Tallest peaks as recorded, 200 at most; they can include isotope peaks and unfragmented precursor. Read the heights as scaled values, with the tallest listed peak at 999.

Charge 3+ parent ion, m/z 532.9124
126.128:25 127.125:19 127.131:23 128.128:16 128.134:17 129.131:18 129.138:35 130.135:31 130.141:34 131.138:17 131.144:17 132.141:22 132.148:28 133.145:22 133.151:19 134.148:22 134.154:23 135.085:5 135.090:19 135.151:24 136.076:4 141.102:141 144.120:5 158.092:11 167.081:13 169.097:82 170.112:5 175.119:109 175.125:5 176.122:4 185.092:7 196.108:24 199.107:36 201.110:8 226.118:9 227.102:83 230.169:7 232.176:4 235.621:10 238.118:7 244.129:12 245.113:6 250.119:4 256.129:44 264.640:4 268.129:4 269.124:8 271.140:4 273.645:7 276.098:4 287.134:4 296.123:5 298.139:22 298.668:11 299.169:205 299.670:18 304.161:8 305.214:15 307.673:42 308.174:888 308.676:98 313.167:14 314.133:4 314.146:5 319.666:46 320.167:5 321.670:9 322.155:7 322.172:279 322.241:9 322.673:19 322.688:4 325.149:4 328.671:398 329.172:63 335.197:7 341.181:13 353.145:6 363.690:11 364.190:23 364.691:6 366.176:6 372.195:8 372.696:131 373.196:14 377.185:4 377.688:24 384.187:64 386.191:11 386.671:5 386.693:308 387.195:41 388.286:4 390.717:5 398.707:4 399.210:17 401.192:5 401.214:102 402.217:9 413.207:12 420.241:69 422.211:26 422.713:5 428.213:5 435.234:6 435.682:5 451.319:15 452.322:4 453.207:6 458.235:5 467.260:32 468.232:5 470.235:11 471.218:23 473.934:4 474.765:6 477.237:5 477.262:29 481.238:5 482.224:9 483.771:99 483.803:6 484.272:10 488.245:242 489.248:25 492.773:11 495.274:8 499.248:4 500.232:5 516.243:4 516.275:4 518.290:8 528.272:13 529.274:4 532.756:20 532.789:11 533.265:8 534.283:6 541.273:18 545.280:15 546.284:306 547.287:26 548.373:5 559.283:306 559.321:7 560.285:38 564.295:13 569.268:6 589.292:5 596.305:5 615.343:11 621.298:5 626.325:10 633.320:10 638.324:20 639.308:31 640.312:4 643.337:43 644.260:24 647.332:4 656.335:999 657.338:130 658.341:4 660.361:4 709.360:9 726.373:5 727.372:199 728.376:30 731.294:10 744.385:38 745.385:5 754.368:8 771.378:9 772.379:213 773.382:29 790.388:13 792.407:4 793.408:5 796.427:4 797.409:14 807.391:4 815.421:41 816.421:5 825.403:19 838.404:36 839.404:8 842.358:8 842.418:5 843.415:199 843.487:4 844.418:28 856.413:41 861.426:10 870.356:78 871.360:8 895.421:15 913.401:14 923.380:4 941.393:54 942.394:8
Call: (tmtpro)-DGS(ph)PEAPASPER, almost certain
Theoretical neutral mass: 1595.7153 Da; Precursor error: +0.0 ppm; Cleavages seen: 11 of 11; Protein: Microtubule-associated protein 2 (MAP2, P11137); Location: 1345-1356; Observed mass: 1595.715 Da; Order not fixed by the main ion series: none
Assignments: tag reporter (126.128), tag reporter (127.125), tag reporter (127.131), tag reporter (128.128), tag reporter (128.134), tag reporter (129.131), tag reporter (129.138), tag reporter (130.135), tag reporter (130.141), tag reporter (131.138), tag reporter (131.144), tag reporter (132.141), tag reporter (132.148), tag reporter (133.145), tag reporter (133.151), tag reporter (134.148), tag reporter (134.154), tag reporter (135.151), internal AP-CO (141.102), y1-NH3 (158.092), internal SP-H2O (167.081), internal AP (169.097), y1 (175.119), y1 13C (176.122), internal SP (185.092), internal PE-CO (199.107), y3^2 (201.110), internal PE (227.102), y4-H2O^2 (235.621), internal PAS-H2O (238.118), internal PAS (256.129), y5-H2O^2 (271.140), y2-NH3 (287.134), internal SPE-H2O (296.123), internal PEA (298.139), y2 (304.161), whole tag (305.214), internal SPE (314.133), y6-H2O^2 (319.666), y6-H2O^2 13C (320.167), y6^2 (328.671), y6^2 13C (329.172), y7^2 (364.190), y7^2 13C (364.691), y3-NH3 (384.187), y3 (401.214), y3 13C (402.217), b1 (420.241), y9-H2O^2 (468.232), y4-H2O (470.235), y4-NH3 (471.218), y9^2 (477.237), b2 (477.262), internal PASPE (482.224), y4 (488.245), y4 13C (489.248), y5-H2O (541.273), b3-H3PO4 (546.284), b3-H3PO4 13C (547.287), y5 (559.283), y5 13C (560.285), y6-H2O (638.324), y6-NH3 (639.308), y6-NH3 13C (640.312), b4-H3PO4 (643.337), b3 (644.260), y6 (656.335), y6 13C (657.338), y6 13C2 (658.341), y7-H2O (709.360), y7 (727.372), y7 13C (728.376), b5-H3PO4 (772.379), b5-H3PO4 13C (773.382), y8-H2O (838.404), y8-H2O 13C (839.404), a5 (842.358), b6-H3PO4 (843.415), b6-H3PO4 13C (844.418), y8 (856.413), b5 (870.356), b5 13C (871.360), a6 (913.401), b6-H2O (923.380), b6 (941.393), b6 13C (942.394)

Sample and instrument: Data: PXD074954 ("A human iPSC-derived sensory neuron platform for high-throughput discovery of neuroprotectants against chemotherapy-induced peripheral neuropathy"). Species sampled: Homo sapiens. The sample: run type: fraction series; extract: Fe-NTA phosphopeptide enrichment; fraction: 5. Cleavage enzyme: trypsin. Precursors were fragmented using HCD; instrument: Orbitrap Ascend.